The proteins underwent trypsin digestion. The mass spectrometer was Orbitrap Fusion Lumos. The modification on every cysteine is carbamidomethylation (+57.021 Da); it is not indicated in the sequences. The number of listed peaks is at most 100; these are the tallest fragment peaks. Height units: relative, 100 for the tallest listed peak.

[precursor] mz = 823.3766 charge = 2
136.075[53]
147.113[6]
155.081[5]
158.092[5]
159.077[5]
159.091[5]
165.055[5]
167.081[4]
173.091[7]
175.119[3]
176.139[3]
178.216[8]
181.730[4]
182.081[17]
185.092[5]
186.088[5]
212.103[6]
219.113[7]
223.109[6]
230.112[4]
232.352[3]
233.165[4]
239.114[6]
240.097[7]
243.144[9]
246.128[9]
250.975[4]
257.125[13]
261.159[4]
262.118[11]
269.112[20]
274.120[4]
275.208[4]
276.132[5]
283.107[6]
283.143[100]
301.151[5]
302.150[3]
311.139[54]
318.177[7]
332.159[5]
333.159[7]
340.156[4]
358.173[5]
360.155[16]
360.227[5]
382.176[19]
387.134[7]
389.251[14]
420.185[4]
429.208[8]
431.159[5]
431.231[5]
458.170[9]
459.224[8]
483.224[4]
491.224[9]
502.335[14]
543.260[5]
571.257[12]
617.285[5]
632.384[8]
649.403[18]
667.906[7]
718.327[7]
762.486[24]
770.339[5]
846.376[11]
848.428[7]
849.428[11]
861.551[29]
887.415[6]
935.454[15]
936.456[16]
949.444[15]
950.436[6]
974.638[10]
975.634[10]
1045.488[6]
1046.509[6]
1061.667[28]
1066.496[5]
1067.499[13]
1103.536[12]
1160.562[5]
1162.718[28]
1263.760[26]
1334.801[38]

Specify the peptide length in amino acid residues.
A total of 15 residues.

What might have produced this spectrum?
{"ATQQPFDVSAFNASY": "99%"}

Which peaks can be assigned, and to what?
{"b3-H2O": 283.143, "imm Y": 136.075, "y2": 269.112, "y1": 182.081, "internal-PFD": 360.155, "internal-PFDV": 459.224, "b4": 429.208, "b2": 173.091, "b10": 1045.488, "b8": 887.415, "b3": 301.151, "b2-H2O": 155.081, "internal-TQQ": 358.173, "b7-H2O": 770.339, "internal-SAFN": 420.185}

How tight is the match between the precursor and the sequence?
The calculated m/z is 823.3783, so the error is -2.0 ppm.

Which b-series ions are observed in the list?
b2, b3, b4, b8 and b10.

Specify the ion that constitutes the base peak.
Ion b3-H2O is the peak at m/z 283.143: the first 3 residues (ATQ), charge 1+ after loss of water.